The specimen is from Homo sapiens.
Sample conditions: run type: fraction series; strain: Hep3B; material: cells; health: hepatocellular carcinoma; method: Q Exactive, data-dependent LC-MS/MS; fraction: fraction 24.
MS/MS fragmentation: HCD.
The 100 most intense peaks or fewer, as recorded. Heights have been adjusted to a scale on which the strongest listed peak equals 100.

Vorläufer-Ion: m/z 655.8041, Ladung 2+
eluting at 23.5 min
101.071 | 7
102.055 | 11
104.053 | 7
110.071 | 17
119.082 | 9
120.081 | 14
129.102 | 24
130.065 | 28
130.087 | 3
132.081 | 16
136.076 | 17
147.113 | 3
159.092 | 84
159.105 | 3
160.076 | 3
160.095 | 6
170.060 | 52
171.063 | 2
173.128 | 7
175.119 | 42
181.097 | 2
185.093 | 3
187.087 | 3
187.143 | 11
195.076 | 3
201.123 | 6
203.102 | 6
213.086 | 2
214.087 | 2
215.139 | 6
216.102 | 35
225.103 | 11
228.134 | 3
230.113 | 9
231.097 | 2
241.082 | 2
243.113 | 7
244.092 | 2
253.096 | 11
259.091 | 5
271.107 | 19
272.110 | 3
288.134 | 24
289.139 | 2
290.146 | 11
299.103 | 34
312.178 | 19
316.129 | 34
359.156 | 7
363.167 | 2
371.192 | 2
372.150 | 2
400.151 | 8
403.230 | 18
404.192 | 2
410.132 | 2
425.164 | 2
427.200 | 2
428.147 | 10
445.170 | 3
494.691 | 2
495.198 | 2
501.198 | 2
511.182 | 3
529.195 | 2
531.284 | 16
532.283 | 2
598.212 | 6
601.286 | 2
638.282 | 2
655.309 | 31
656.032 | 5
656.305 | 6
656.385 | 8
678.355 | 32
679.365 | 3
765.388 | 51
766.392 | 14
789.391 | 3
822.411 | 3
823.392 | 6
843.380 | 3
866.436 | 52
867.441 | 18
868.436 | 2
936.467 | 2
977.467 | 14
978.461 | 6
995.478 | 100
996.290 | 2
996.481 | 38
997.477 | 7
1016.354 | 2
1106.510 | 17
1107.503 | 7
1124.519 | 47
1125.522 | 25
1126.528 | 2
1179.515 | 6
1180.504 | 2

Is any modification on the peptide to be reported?
No, there is none to report.

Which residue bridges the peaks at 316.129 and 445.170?
The interval measures 129.041 and matches glutamate (E), residue mass 129.043.

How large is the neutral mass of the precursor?
The calculation (m/z − 1.00728) × 2 returns 1309.594 Da.

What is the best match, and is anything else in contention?
WEETSFQLDR, confident

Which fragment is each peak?
175.12 y1; 290.15 y2; 403.23 y3; 531.28 y4; 678.36 y5; 765.39 y6; 866.44 y7; 995.48 y8; 1124.52 y9; 316.13 b2; 445.17 b3; 977.47 y8-H2O; 1106.51 y9-H2O; 288.13 a2; 203.10 internal ET-CO; 213.09 internal ET-H2O; 231.10 internal ET; 241.08 internal EE-H2O; 259.09 internal EE; 363.17 internal SFQ; 101.07 Imm-Q; 102.06 Imm-E; 120.08 Imm-F; 159.09 Imm-W; 160.10 Imm-W 13C; 289.14 a2 13C; 532.28 y4 13C; 679.37 y5 13C; 766.39 y6 13C; 867.44 y7 13C; 868.44 y7 13C2; 996.48 y8 13C; 997.48 y8 13C2; 1125.52 y9 13C; 1126.53 y9 13C2

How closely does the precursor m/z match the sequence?
The calculated m/z is 655.8042, so the error is -0.2 ppm.

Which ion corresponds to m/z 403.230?
m/z 403.230 corresponds to y3, i.e. the last 3 residues (LDR), charge 1+.